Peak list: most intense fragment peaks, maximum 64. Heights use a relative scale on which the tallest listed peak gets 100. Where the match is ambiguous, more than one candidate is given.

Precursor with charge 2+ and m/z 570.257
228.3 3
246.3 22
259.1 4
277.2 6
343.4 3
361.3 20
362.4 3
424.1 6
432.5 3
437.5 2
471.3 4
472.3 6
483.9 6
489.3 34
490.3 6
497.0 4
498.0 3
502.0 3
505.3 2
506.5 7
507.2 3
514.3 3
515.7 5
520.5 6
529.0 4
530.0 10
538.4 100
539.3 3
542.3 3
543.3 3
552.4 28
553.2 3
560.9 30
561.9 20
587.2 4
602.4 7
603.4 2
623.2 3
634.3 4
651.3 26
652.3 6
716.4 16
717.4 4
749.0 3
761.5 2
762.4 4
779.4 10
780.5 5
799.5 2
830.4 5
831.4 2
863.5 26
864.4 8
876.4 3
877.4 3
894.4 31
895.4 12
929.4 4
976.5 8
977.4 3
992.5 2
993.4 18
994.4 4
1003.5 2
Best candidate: M[+15.9949]EM[+15.9949]NIQDVK (99%)
Mods: oxidation on M1 and oxidation on M3; Bonds covered: 8 of 8; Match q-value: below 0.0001; Residues the ladder does not order: none
Peak assignments: 228.3 y2-H2O; 246.3 y2; 259.1 b2-H2O; 277.2 b2; 361.3 y3; 362.4 y3 isotope; 424.1 b3; 471.3 y4-H2O; 472.3 y4-NH3; 489.3 y4; 490.3 y4 isotope; 560.9 parent-H2O++; 602.4 y5; 603.4 y5 isotope; 634.3 b5-NH3; 651.3 b5; 652.3 b5 isotope; 716.4 y6; 717.4 y6 isotope; 762.4 b6-NH3; 779.4 b6; 780.5 b6 isotope; 863.5 y7; 864.4 y7 isotope; 876.4 b7-H2O; 877.4 b7-NH3; 894.4 b7; 895.4 b7 isotope; 976.5 b8-NH3; 977.4 b8-NH3 isotope; 992.5 y8; 993.4 b8; 994.4 b8 isotope

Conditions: Species in the dataset: Bathymodiolus thermophilus and Bathymodiolus azoricus. Sample conditions: material: gill tissue. Digestion enzyme: trypsin. Fragment masses are of low resolution, good to about 0.5 m/z.